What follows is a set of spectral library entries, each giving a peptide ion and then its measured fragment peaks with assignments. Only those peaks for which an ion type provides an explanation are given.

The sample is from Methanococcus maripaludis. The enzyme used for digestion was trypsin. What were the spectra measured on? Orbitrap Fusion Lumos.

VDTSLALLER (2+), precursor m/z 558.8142
- 86.10(5) Imm-L/I
- 161.09(5) int(TS-CO)
- 171.08(6) int(TS-H2O)
- 173.13(3) int(SL-CO)
- 175.12(22) y1
- 185.13(3) int(LA)
- 187.11(26) a2
- 189.09(7) int(TS)
- 201.12(2) int(SL)
- 215.10(46) b2
- 217.08(5) int(DT)
- 243.13(2) int(LE)
- 272.16(3) int(SLA)
- 284.16(9) int(TSL-H2O)
- 287.13(3) y2-NH3
- 298.14(5) b3-H2O
- 298.21(3) int(LAL)
- 302.17(2) int(TSL)
- 304.16(11) y2
- 316.15(9) b3
- 373.21(4) int(TSLA)
- 385.17(10) b4-H2O
- 400.22(4) y3-NH3
- 403.18(2) b4
- 417.24(23) y3
- 442.76(8) y8-H2O^2+
- 451.77(2) y8^2+
- 498.25(4) b5-H2O
- 500.28(9) y9-H2O^2+
- 513.30(2) y4-NH3
- 516.26(2) b5
- 530.33(42) y4
- 549.81(10) parent-H2O^2+
- 569.29(2) b6-H2O
- 584.34(2) y5-NH3
- 587.30(2) b6
- 601.37(100) y5
- 714.45(53) y6
- 783.47(2) y7-H2O
- 801.48(53) y7
- 884.52(4) y8-H2O
- 902.53(67) y8
- 999.54(11) y9-H2O
- 1017.55(44) y9
Conf.: 0.99

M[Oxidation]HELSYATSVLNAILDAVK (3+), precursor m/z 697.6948
- 130.09(10) y1-NH3
- 136.07(24) Imm-Y
- 147.11(17) y1
- 159.11(12) y3^2+
- 186.09(8) int(NA)
- 221.10(11) b2-CH4SO
- 228.13(15) int(LN)
- 246.18(14) y2
- 285.10(18) b2
- 299.17(27) int(LNA)
- 300.16(11) int(LDA)
- 317.22(20) y3
- 350.14(8) b3-CH4SO
- 413.24(11) y8-H2O^2+
- 414.14(18) b3
- 424.68(23) b7^2+
- 432.24(37) y4
- 466.20(9) b8-H2O^2+
- 475.21(11) b8^2+
- 509.72(28) b9-H2O^2+
- 510.22(34) b9-H2O^2+ M+1
- 527.23(20) b4
- 545.33(46) y5
- 559.25(11) b10-H2O^2+
- 596.25(15) b5-H2O
- 614.26(23) b5
- 658.41(47) y6
- 729.45(41) y7
- 759.31(26) b6-H2O
- 777.32(27) b6
- 843.49(100) y8
- 848.36(33) b7
- 931.39(17) b8-H2O
- 932.40(18) b8-H2O M+1
- 939.55(14) y9-NH3
- 940.55(15) y9-NH3 M+1
- 949.40(11) b8
- 956.57(68) y9
- 1018.43(39) b9-H2O
- 1019.43(43) b9-H2O M+1
- 1036.44(14) b9
- 1037.44(16) b9 M+1
- 1055.64(12) y10
- 1056.65(14) y10 M+1
- 1117.50(19) b10-H2O
- 1118.50(25) b10-H2O M+1
- 1135.50(8) b10
Conf.: 0.98

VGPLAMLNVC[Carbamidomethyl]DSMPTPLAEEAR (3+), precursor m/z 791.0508
- 133.04(3) Imm-C(cam)
- 171.11(13) int(PT-CO)
- 175.12(5) y1
- 181.10(2) int(PT-H2O)
- 183.15(11) int(PL-CO)
- 186.12(3) int(NV-CO)
- 199.11(11) int(PT)
- 211.14(6) int(PL)
- 214.12(2) int(NV)
- 228.13(3) int(LN)
- 246.16(9) y2
- 254.15(3) b3
- 268.16(3) int(GPL)
- 276.06(2) int(C[Carbamidomethyl]D)
- 282.18(6) int(PLA)
- 339.20(3) int(GPLA)
- 339.24(4) a4
- 345.09(6) int(C[Carbamidomethyl]DS-H2O)
- 363.10(5) int(C[Carbamidomethyl]DS)
- 367.23(2) b4
- 375.20(6) y3
- 393.21(26) y7^2+
- 410.27(3) a5
- 413.22(3) int(PLAM)
- 438.27(9) b5
- 458.24(2) int(MLNV)
- 483.25(3) y9-H2O^2+
- 492.26(8) y9^2+
- 504.24(5) y4
- 541.31(2) a6
- 569.31(9) b6
- 575.28(21) y5
- 682.40(9) b7
- 688.36(10) y6
- 779.41(9) b8-NH3
- 785.41(65) y7
- 796.44(7) b8
- 878.48(4) b9-NH3
- 886.46(8) y8
- 895.51(10) b9
- 965.50(17) y9-H2O
- 983.51(100) y9
- 1055.54(3) b10
- 1114.55(6) y10
- 1201.59(2) y11
- 1239.58(8) b12-H2O
- 1240.58(9) b12-H2O M+1
- 1257.59(7) b12
- 1298.59(2) y12-H2O
- 1316.61(4) y12
- 1370.61(3) b13-H2O
- 1371.61(3) b13-NH3
- 1388.63(3) b13
- 1389.64(3) b13 M+1
- 1458.63(2) y13-H2O
Conf.: 0.99